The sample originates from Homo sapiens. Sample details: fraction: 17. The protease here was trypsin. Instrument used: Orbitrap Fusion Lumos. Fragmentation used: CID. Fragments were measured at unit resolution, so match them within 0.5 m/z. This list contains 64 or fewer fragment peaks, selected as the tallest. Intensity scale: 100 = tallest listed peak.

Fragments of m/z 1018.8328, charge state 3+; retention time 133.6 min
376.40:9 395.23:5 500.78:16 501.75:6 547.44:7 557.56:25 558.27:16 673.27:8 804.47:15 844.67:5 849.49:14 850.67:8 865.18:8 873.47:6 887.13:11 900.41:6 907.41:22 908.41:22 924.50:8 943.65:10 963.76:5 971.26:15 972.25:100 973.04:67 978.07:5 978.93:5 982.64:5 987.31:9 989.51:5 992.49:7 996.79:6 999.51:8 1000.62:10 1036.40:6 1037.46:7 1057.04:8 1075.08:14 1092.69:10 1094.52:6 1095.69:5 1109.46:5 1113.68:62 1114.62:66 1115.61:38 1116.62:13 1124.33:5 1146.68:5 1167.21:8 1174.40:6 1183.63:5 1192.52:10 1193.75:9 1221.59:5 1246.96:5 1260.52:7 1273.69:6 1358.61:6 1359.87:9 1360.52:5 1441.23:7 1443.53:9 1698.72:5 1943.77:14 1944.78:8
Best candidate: (+229.16)-AVSTGVQAGIPM(+15.99)PC(+57.02)FTTALSFYDGYR, probability 0.90
Modified residues: a TMT 6/10/11-plex tag on the N-terminus, oxidation on M12 and carbamidomethylation on C14
Formula: C134[13C]4H209N32[15N]O41S2
Calculated mass: 3053.4830 Da
Taxon: Homo sapiens
Order taken from the database: A1-A8, P11-M12, P13-T16, T17-L19, S20-F21, Y22-D23, G24-R26
Ion assignments: [(1113.68, "b10"), (557.56, "b10++"), (907.41, "y7"), (500.78, "b9++"), (971.26, "y16++"), (849.49, "y14++"), (1000.62, "b9"), (1192.52, "y10"), (943.65, "b8"), (673.27, "y5"), (395.23, "y3")]